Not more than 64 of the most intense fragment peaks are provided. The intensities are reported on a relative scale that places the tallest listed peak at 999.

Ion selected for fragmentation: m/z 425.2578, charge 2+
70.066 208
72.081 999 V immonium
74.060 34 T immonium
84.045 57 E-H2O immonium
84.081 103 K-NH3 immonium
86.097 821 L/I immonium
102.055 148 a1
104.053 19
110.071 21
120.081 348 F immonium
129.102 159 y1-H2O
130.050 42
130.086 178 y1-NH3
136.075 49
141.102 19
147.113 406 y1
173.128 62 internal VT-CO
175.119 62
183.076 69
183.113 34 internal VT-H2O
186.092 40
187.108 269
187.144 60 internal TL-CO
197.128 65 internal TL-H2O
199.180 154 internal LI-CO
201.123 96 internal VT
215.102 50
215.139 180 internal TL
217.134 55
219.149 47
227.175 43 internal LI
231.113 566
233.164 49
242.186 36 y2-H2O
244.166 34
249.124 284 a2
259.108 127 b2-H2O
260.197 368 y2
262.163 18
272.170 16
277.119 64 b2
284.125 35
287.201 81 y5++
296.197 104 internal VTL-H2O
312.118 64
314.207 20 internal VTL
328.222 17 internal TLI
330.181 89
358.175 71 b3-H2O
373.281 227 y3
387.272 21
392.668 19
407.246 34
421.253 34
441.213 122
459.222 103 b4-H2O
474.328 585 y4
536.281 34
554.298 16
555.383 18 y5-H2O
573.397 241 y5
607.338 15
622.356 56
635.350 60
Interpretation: EFVTLIK
Estimated probability: 0.95
Precursor error: +0.3 ppm | Share of listed intensity explained: 74% | Backbone bonds with an ion: 5 of 6 | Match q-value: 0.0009 | Measured neutral mass: 848.501 Da | Residues whose order the peaks leave open: E1-F2

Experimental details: Sample source (organism): Psylliodes chrysocephalus. Conditions of this sample: material: whole body, adult females (pool of 4). Proteolytic enzyme: trypsin. MS2 spectra: HCD, acquired on Q Exactive.